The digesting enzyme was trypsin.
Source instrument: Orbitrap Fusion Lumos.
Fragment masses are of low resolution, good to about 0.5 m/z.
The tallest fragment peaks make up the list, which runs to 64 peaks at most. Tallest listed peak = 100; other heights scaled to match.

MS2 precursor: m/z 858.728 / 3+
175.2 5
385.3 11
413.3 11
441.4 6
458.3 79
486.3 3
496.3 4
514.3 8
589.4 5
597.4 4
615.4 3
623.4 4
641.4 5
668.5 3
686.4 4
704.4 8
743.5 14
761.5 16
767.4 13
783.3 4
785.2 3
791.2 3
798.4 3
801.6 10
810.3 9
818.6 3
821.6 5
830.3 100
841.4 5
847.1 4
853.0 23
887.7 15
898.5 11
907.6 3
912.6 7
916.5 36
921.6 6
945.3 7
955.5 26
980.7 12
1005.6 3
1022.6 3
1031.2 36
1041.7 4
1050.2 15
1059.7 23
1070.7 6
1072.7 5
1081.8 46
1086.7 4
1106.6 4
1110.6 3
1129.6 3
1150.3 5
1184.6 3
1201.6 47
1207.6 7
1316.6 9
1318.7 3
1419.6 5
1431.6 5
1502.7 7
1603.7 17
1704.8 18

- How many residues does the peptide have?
  23 residues long.

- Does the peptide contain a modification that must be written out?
  No modifications to list.

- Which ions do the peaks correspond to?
  830.3 → y14^2
458.3 → y3
1081.8 → y19^2
1031.2 → y18^2
916.5 → b17^2 or b9
955.5 → y8
853.0 → precursor-H2O^3
887.7 → y15^2
1050.2 → b20-H2O^2
743.5 → y6
767.4 → y20^3
980.7 → y17^2
385.3 → a4
898.5 → b9-H2O
413.3 → b4
801.6 → b15-H2O^2 or b8
810.3 → b15^2
514.3 → b5
945.3 → y16^2
1070.7 → y9
441.4 → y3-NH3
841.4 → y7-NH3
1150.3 → y20^2
1072.7 → y19-H2O^2
175.2 → y1
597.4 → b6-H2O
496.3 → b5-H2O
783.3 → b8-H2O
686.4 → b7
615.4 → b6
486.3 → a5
907.6 → b17-H2O^2
668.5 → b7-H2O

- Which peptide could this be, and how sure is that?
  FGAHTTADDPTAYRDPDAVDPWR (0.99)